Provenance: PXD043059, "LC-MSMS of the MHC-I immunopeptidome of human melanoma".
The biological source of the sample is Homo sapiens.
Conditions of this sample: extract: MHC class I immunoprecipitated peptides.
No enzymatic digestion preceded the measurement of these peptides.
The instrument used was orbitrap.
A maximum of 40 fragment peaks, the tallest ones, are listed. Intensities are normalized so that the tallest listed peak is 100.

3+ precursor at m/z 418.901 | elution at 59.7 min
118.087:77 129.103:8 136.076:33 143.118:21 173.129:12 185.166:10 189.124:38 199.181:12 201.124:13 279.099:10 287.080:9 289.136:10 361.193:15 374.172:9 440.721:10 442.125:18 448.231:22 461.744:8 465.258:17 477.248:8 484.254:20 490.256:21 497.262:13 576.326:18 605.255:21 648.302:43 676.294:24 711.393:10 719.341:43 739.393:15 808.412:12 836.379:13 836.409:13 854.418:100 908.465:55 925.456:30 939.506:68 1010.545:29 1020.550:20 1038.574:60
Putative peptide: RQYKYDLVAV [0.99]
Modified residues: none; Monoisotopic mass: 1253.6768 Da; Explained intensity: 36%; Bonds covered: 7 of 9; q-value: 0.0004; Protein: GPI-anchor transamidase component GPAA1 (GPAA1, O43292); Protein positions: 326-335; Taxon: Homo sapiens; Measured neutral mass: 1253.681 Da; Residues whose order the peaks leave open: R1-Y3
Marked peaks: 118.087 [y1], 136.076 [imm. Y], 189.124 [y2], 361.193 [b5-H2O^2], 448.231 [b3], 484.254 [b7^2], 576.326 [b4], 711.393 [a5], 739.393 [b5], 836.409 [b6-H2O], 854.418 [b6]